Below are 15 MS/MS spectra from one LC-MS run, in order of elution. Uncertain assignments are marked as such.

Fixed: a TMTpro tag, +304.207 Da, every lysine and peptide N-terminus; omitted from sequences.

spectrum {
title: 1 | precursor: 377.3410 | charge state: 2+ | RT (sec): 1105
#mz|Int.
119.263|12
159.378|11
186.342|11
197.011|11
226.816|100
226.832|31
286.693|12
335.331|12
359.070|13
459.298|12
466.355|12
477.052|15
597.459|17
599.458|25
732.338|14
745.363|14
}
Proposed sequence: no reliable match

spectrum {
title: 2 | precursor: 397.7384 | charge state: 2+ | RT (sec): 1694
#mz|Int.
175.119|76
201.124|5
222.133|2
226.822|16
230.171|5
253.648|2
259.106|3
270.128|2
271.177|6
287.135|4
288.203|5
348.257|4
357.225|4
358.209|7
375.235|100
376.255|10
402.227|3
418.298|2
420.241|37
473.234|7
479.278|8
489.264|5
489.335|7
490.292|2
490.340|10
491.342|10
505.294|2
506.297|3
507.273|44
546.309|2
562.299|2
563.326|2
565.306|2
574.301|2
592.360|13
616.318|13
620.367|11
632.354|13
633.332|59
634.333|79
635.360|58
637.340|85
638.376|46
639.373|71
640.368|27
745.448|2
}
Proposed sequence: unassigned

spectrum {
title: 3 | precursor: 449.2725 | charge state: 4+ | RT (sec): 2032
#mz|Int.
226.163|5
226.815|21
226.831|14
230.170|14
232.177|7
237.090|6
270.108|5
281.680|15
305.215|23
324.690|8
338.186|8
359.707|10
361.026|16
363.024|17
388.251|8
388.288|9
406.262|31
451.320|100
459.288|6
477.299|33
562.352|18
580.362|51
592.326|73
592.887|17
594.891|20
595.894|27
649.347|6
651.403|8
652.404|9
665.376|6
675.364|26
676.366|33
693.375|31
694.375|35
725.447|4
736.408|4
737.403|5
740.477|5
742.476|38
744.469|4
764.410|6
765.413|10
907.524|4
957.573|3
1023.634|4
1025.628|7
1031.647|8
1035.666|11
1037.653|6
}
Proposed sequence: unassigned

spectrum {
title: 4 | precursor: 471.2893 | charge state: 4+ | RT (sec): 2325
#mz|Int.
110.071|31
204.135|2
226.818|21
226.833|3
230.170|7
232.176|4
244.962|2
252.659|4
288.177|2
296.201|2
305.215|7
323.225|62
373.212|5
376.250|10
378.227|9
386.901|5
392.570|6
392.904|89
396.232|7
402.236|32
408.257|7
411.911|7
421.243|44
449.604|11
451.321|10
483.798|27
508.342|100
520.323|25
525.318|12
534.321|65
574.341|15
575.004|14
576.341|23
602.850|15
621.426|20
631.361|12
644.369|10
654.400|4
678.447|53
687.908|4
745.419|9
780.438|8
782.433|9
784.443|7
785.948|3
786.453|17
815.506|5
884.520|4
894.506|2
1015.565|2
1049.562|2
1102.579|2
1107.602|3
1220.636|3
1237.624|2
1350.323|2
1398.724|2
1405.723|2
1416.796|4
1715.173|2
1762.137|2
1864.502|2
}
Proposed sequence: unassigned

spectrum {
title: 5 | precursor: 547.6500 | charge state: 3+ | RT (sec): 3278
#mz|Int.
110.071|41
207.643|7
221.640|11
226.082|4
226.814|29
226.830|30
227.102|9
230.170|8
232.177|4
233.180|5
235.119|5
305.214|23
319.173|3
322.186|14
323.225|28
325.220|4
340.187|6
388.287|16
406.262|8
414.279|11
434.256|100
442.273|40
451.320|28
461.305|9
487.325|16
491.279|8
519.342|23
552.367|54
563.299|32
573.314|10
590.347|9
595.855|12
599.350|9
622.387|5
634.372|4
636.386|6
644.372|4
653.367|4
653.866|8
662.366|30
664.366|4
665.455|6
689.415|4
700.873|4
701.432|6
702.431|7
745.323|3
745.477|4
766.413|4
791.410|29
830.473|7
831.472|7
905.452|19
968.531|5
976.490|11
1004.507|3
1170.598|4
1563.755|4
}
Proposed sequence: EEVENAITK, confident
Mass error: +0.2 ppm
Taxon: Bdellovibrio bacteriovorus
Ion assignments:
- b1, 434.256
- y2, 552.367
- b2, 563.299
- b3, 662.366
- b4, 791.410
- y1, 451.320
- tag ion, 305.214
- b5, 905.452
- b6, 976.490
- a1, 406.262
- y3, 665.455
- a3, 634.372

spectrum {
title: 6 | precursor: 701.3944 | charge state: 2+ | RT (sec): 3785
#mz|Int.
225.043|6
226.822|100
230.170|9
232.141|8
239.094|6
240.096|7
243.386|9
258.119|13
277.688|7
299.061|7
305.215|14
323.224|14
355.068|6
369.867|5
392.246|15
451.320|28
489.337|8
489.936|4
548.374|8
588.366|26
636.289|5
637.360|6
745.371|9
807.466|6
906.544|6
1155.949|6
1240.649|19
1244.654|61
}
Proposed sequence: unknown

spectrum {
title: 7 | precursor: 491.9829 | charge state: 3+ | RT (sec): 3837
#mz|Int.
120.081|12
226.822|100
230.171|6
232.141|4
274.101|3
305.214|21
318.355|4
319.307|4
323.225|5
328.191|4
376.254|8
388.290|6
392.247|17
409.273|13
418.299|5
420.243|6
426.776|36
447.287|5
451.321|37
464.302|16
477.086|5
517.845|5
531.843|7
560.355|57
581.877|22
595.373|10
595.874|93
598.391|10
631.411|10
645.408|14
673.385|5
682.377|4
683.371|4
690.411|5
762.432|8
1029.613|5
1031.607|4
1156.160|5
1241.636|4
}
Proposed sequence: unassigned

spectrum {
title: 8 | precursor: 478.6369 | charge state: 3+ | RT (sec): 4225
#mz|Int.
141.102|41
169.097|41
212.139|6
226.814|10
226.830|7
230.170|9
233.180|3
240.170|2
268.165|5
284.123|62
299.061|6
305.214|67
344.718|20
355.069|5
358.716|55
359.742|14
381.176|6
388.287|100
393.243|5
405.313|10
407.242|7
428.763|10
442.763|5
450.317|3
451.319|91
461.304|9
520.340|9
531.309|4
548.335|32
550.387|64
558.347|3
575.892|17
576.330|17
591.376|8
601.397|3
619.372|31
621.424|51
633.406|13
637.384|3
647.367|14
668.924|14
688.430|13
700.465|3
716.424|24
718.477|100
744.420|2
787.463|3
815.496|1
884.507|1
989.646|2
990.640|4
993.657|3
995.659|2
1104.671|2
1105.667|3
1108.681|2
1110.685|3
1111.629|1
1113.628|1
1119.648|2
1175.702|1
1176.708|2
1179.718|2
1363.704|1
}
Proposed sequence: APAATAPVK, unlikely
Ion assignments:
- y4, 718.477
- y1, 451.319
- tag ion, 305.214
- y2, 550.387
- b5, 716.424
- y4²⁺, 359.742
- a5, 688.430
- internal APV, 268.165
- b6, 787.463
- y4-H2O, 700.465
- b7, 884.507

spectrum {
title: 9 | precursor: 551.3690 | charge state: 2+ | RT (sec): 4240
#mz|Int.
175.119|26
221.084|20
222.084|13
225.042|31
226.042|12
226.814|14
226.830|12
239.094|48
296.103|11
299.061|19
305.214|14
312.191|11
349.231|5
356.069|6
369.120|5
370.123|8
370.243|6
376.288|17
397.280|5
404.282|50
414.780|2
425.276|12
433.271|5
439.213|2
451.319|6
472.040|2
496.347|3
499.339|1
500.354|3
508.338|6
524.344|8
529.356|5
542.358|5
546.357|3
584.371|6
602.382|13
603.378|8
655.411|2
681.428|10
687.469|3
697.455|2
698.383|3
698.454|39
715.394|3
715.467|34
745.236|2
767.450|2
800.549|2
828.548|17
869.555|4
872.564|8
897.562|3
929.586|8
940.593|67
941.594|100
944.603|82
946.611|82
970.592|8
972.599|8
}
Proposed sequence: VPTLLVR, likely
Ion assignments:
- b1, 404.282
- y6, 698.454
- b4, 715.467
- y1, 175.119
- a1, 376.288
- b5, 828.548
- tag ion, 305.214
- b3, 602.382
- internal PTLL, 425.276
- internal PTL, 312.191
- y6-NH3, 681.428
- internal PTLLV, 524.344
- b3-H2O, 584.371
- y3-NH3, 370.243
- precursor-H2O²⁺, 542.358
- a4, 687.469
- y4, 500.354
- b4-H2O, 697.455

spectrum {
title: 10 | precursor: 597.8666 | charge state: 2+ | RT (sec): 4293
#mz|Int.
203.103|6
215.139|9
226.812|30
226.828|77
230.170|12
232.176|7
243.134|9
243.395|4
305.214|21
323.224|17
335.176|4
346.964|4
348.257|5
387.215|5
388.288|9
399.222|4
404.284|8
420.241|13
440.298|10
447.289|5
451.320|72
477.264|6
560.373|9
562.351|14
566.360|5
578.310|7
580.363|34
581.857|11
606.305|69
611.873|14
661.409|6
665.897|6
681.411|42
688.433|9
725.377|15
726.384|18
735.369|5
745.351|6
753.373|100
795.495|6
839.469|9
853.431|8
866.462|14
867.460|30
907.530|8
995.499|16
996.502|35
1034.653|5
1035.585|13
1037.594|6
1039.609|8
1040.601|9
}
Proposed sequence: no confident match

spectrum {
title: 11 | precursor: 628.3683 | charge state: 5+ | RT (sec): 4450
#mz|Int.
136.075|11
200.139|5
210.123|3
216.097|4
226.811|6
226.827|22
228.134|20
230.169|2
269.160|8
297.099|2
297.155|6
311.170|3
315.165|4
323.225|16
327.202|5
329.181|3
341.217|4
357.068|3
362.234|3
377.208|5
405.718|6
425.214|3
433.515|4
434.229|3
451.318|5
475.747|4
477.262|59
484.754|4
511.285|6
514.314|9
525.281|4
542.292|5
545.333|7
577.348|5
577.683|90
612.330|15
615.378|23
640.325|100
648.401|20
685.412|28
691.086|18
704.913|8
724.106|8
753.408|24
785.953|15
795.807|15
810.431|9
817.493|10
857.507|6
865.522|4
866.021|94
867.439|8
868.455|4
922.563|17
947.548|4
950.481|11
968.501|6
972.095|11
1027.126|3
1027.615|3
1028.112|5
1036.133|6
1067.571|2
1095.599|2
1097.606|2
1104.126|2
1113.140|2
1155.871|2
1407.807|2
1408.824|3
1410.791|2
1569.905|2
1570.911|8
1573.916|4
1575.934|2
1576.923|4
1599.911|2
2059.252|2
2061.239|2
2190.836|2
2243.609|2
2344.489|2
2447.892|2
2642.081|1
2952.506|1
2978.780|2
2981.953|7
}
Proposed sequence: not identified

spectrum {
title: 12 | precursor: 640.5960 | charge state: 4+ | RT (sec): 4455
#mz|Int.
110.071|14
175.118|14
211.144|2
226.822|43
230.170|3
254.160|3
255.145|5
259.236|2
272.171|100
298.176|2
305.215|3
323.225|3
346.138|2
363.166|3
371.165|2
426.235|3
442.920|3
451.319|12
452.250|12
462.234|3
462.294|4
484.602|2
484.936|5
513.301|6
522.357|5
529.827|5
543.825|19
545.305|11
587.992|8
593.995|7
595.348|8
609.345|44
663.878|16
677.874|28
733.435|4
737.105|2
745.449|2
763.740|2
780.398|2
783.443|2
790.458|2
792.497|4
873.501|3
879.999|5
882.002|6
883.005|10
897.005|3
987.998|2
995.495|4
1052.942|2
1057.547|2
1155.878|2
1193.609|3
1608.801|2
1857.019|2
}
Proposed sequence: KEGYMHPLSQFVFDPR, probable
Mass error: -2.0 ppm
Taxon: Bdellovibrio bacteriovorus
Ion assignments:
- y2, 272.171
- b5²⁺, 609.345
- b6²⁺, 677.874
- b4²⁺, 543.825
- y1, 175.118
- immonium H, 110.071
- b6³⁺, 452.250
- b10³⁺, 593.995
- y2-NH3, 255.145
- b3²⁺, 462.294
- y8, 995.495
- internal PLSQ, 426.235
- y2-H2O, 254.160
- internal SQF, 363.166
- tag ion, 305.215
- internal SQFV, 462.234
- y6, 780.398
- internal PLS, 298.176
- b7³⁺, 484.602
- internal PL, 211.144

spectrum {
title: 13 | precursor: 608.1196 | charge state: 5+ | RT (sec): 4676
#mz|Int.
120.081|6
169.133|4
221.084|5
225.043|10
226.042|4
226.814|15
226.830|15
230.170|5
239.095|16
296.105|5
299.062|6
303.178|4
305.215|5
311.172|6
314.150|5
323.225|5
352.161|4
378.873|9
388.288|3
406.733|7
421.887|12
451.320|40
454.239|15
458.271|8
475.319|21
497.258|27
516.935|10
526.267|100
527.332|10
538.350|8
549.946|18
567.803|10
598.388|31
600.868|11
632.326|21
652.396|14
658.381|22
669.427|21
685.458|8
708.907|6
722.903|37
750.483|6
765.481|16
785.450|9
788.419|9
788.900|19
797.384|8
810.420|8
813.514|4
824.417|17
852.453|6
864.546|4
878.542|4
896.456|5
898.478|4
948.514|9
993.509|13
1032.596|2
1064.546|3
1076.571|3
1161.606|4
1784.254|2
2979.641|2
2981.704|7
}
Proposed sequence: not identified

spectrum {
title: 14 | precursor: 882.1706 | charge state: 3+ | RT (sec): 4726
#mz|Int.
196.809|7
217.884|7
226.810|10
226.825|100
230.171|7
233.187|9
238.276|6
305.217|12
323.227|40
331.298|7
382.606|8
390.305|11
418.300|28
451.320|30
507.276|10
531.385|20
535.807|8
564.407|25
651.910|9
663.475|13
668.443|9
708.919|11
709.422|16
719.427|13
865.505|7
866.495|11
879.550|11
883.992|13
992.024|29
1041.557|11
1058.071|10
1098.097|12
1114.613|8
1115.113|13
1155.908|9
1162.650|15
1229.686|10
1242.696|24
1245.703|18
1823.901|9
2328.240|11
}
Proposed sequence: unknown

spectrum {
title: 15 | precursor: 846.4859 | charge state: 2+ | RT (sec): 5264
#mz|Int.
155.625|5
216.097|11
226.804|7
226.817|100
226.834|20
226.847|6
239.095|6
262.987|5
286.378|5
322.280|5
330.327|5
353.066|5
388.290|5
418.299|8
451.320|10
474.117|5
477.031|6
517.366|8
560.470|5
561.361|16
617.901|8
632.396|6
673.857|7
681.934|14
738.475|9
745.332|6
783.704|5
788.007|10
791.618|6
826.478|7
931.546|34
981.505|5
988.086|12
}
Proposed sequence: unknown

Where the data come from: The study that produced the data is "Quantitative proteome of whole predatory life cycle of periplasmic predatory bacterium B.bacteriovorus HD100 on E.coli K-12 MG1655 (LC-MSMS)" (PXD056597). Organism(s): Bdellovibrio bacteriovorus HD100. The sample: strain: HD100 and K-12 MG1655; material: cell pellet; genotype: wild type; medium: Ca/HEPES buffer. The digest was prepared with trypsin. Spectra were acquired on Orbitrap Fusion Lumos.